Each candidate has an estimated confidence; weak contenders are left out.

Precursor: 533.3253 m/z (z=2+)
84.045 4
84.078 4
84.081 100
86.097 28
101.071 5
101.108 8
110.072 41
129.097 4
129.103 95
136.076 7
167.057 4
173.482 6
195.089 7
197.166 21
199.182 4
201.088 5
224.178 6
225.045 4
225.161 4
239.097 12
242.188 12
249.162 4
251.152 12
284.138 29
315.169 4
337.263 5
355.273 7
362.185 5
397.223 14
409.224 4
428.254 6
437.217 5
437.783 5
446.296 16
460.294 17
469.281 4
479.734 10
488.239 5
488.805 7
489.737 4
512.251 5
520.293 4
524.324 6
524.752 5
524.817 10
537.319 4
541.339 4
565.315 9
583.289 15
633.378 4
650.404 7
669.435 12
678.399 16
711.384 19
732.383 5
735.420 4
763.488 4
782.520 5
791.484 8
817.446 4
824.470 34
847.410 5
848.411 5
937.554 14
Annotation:
284.138 y3
397.223 y4
512.251 y5
583.289 y6
711.384 y7
824.470 y8
937.554 y9
469.281 y9++
242.188 b2
355.273 b3
669.435 b6
782.520 b7
460.294 b8++
488.805 b9++
224.178 b2-H2O
225.161 b2-NH3
337.263 b3-H2O
101.108 a1
524.324 parent-H2O++
524.817 parent-NH3++
195.089 internal HG
251.152 internal LH
315.169 internal KAD
428.254 internal LKAD
437.217 internal ADLH
84.081 immonium K-NH3
86.097 immonium L/I
110.072 immonium H
Proposed sequence: KLLKADLHGA (99%)
Formula: C48H84N14O13
Species: Homo sapiens

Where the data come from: The sample is from Homo sapiens. Sample details: run type: fraction series; strain: SK-N-MC expressing HLA-A*02:01; material: cells; health: Ewing sarcoma; treatment: interferon gamma; dose: 100 IU/mL; time: 24 h; extract: HLA class I peptides (bb7.2 immunoprecipitation); fraction: 4. Protease treatment was omitted before the peptides were measured. Tandem mass spectra were obtained on Orbitrap Fusion by means of HCD fragmentation.